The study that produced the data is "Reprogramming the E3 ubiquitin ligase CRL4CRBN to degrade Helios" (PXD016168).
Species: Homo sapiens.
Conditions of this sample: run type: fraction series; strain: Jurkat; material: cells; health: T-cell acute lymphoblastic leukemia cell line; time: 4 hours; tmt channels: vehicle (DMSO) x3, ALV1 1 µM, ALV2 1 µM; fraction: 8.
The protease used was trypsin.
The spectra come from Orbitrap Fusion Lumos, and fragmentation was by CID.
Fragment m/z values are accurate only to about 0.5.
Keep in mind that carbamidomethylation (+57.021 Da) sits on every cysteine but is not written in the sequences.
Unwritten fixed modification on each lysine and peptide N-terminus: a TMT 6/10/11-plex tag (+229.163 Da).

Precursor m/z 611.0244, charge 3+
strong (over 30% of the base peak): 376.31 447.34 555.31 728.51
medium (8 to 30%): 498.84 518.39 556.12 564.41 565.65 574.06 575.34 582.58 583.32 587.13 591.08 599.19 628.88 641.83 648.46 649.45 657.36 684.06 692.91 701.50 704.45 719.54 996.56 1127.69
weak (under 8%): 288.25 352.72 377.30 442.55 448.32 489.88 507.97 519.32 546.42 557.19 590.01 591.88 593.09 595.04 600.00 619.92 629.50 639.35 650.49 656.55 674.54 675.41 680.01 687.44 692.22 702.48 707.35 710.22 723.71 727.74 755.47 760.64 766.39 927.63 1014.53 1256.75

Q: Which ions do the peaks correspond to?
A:
mz,ion
288.25,y3 2+
352.72,y4 2+
376.31,y1
377.30,y1 isotope
447.34,y2
448.32,y2 isotope
498.84,b8-H2O 2+
507.97,b8 2+
555.31,b9-H2O 2+
564.41,b9 2+
575.34,y3
619.92,b10-H2O 2+
628.88,b10 2+
684.06,b11-H2O 2+
687.44,y4-NH3
692.91,b11 2+
701.50,b5
702.48,b5 isotope
704.45,y4
719.54,b12-H2O 2+
728.51,b12 2+
927.63,b7
996.56,b8-H2O
1014.53,b8
1127.69,b9
1256.75,b10

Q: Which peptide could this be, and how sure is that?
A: VLTGTPESIEQAK
How sure: 0.99

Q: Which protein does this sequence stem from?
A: Far upstream element-binding protein 3 (FUBP3, Q96I24), residues 126 to 138.

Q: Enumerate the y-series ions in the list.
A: y1, y2, y3 and y4.